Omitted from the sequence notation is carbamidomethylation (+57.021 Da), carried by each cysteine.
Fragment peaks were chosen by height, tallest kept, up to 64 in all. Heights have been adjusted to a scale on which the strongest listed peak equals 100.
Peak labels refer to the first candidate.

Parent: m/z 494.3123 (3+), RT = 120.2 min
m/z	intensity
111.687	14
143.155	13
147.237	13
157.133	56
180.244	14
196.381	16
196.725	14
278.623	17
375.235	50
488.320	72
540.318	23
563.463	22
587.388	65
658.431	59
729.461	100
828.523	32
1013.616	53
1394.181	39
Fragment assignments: a2 157.133 | y3 375.235 | y4 488.320 | y5 587.388 | y6 658.431 | y7 729.461 | y8 828.523 | y11 1013.616
Possible sequences: {"AILGIGGAVAAVLVTR": 0.90}
Chemical formula: C67H121N19O18 | Calculated monoisotopic mass: 1479.9137 Da | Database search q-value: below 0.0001 | Residues the ladder does not order: A1-I5, G6-A8, V14-R16

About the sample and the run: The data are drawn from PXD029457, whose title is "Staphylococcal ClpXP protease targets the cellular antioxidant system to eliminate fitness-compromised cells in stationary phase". The origin of the sample is Staphylococcus aureus. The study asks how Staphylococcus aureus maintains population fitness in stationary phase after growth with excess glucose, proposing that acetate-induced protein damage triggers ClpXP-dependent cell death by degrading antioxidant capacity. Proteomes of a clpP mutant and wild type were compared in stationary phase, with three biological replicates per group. Digestion: trypsin. The mass spectrometer was Orbitrap Fusion Lumos.